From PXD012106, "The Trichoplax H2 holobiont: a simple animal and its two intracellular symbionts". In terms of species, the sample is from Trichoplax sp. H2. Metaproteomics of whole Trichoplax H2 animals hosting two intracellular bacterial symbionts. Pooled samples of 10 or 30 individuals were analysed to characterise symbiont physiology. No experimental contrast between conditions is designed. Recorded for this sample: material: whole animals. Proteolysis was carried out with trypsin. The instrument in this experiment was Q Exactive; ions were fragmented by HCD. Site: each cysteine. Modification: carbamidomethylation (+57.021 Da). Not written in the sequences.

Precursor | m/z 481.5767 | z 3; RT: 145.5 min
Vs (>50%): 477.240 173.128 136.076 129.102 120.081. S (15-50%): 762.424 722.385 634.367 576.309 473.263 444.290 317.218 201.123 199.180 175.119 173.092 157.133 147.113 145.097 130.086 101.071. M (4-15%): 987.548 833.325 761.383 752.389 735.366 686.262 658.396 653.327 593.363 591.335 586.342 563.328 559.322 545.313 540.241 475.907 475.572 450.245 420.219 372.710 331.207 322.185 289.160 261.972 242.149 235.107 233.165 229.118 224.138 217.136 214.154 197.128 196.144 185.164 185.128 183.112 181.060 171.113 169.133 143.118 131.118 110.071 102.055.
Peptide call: QDSEKDFLYGIK
Match probability: 90%
Modifications: none
Molecular formula: C65H99N15O22
Calculated mass: 1441.7089 Da
Matched intensity: 31%
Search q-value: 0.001
Order not fixed by the main ion series: Q1-F7, L8-Y9, G10-I11
Fragment annotation: 101.071 [a_1]; 102.055 [immonium E]; 120.081 [immonium F]; 129.102 [y_1-H2O]; 130.086 [y_1-NH3]; 136.076 [immonium Y]; 147.113 [y_1]; 317.218 [y_3]; 475.572 [p-H2O^3]; 475.907 [p-NH3^3]; 593.363 [y_5]; 686.262 [b_6-NH3]; 833.325 [b_7-NH3]
Another precursor seems to contribute: SSIHDIVLVGGSTR [z=3] - 175.119 [y_1]; 420.219 [y_4]; 477.240 [y_5]; 540.241 [b_5]; 576.309 [y_6]; 653.327 [b_6]; 752.389 [b_7]